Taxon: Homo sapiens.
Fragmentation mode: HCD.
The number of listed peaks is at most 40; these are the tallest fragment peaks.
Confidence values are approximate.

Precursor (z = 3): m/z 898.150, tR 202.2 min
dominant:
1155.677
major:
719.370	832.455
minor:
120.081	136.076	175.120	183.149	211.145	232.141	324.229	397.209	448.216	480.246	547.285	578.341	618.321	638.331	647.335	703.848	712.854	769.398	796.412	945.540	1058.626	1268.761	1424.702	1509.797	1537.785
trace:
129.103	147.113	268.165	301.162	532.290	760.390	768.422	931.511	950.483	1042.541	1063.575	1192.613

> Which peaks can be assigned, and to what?
175.120 y1 +R | 232.141 y2 +G | 448.216 y4 +SE | 547.285 y5 +V | 618.321 y6 +A | 719.370 y7 +T | 832.455 y8 +L | 945.540 y9 +L | 1058.626 y10 +L | 1155.677 y11 +P | 578.341 y11^2+ | 1268.761 y12 +L | 301.162 b3 +GSR | 796.412 b8 | 950.483 b10 +PG | 1063.575 b11 +L | 532.290 b11^2+ | 1192.613 b12 +E | 647.335 b13^2+ +T | 1424.702 b14 +M | 712.854 b14^2+ | 1537.785 b15 +L | 769.398 b15^2+ | 638.331 b13-H2O^2+ | 703.848 b14-H2O^2+ | 760.390 b15-H2O^2+ | 768.422 a8 | 1509.797 a15 | 183.149 internal-LP-CO | 211.145 internal-LP | 268.165 internal-PGL | 324.229 internal-LPL | 397.209 internal-PGLE | 120.081 immonium F

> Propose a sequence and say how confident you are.
GSRPPPGFPGLETMLPLLLTAVSEGR, secure, 99%

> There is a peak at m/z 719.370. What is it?
The signal at m/z 719.370 is annotated y7: the last 7 residues (TAVSEGR), charge 1+.